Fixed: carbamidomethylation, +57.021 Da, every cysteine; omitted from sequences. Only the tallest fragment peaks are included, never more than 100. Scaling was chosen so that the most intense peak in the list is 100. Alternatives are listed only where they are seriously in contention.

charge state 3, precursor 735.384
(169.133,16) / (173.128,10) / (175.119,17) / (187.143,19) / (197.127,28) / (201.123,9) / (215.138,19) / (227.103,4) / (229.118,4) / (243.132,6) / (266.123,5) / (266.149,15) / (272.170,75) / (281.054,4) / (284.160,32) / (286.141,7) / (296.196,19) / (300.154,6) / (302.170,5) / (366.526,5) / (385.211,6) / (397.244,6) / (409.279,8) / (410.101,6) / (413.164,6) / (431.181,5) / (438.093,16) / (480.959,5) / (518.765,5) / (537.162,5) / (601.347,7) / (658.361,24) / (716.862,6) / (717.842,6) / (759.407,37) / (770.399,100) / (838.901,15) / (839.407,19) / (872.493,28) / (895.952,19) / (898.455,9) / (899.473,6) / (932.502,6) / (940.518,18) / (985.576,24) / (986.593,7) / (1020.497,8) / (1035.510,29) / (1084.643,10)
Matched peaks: [(175.119, "y1"), (770.399, "y7"), (898.455, "y8"), (1035.510, "y9"), (215.138, "b2"), (302.170, "b3"), (197.127, "b2-H2O"), (284.160, "b3-H2O"), (397.244, "b4-H2O"), (187.143, "a2"), (286.141, "internal-DAV")]
Candidates:
  LTSILEDAVQVHQPPMVNGR [90%]
Elemental formula: C95H158N28O30S; Theoretical neutral mass: 2203.1419 Da; Explained intensity: 36%; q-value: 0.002; Protein's organism: Pseudomonas aeruginosa

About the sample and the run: Organism: Pseudomonas aeruginosa PAO1. Experimental condition: material: cells; medium: M9 minimal medium; time: 16 h (mid-log phase). The digesting enzyme was trypsin. Note that the instrument was Q Exactive.